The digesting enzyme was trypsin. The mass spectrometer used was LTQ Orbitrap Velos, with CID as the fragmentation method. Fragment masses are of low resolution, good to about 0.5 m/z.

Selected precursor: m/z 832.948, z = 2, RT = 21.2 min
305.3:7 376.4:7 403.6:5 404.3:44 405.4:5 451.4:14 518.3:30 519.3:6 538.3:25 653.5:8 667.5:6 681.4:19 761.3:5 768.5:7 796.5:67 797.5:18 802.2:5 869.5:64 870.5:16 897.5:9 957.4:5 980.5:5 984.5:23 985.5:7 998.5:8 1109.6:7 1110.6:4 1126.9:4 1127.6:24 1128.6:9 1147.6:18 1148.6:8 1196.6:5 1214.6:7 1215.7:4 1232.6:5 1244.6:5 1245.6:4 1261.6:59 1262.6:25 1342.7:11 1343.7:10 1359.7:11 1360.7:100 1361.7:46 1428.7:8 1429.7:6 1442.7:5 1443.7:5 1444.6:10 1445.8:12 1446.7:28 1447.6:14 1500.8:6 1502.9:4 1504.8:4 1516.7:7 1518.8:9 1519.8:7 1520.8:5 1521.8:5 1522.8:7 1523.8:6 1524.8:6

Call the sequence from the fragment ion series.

Precursor at m/z 832.948 and 2+, hence neutral mass 1663.881 Da.

Beginning at water plus a proton (19.018), read the y ions from the C-terminus:
y1 451.4: +432.4 = K(+304.21)
y2 538.3: +86.9 = S
y3 667.5: +129.2 = E
y5 869.5: +202.0 = a mass that would fit A + M, or D + S, or T + T
y6 984.5: +115.0 = D
y7 1147.6: +163.1 = Y
y8 1261.6: +114.0 = N
Delta (MH+ - last y): 403.3 = V with the terminal +304.21

The b ladder begins at 1.007 (a proton) and is read from the N-terminus:
b1 404.3: +403.3 = V with the terminal +304.21
b2 518.3: +114.0 = N
b3 681.4: +163.1 = Y
b4 796.5: +115.1 = D
b5 897.5: +101.0 = T
b6 998.5: +101.0 = T
b7 1127.6: +129.1 = E
b8 1214.6: +87.0 = S
Spacing between the final b ion and MH+ minus water: 432.3 = K(+304.21)

(+304.21)-VNYDTTESK(+304.21) matches; calculated mass 1663.888 Da.

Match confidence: near certain, 99%
What each peak is: 404.3 b(1), 405.4 b(1) 13C, 451.4 y(1), 518.3 b(2), 519.3 b(2) 13C, 538.3 y(2), 653.5 a(3), 667.5 y(3), 681.4 b(3), 796.5 b(4), 797.5 b(4) 13C, 869.5 y(5), 870.5 y(5) 13C, 897.5 b(5), 980.5 b(6)-H2O, 984.5 y(6), 985.5 y(6) 13C, 998.5 b(6), 1109.6 b(7)-H2O, 1127.6 b(7), 1128.6 b(7) 13C, 1147.6 y(7), 1148.6 y(7) 13C, 1196.6 b(8)-H2O, 1214.6 b(8), 1215.7 b(8) 13C, 1244.6 y(8)-NH3, 1245.6 y(8)-NH3 13C, 1261.6 y(8), 1262.6 y(8) 13C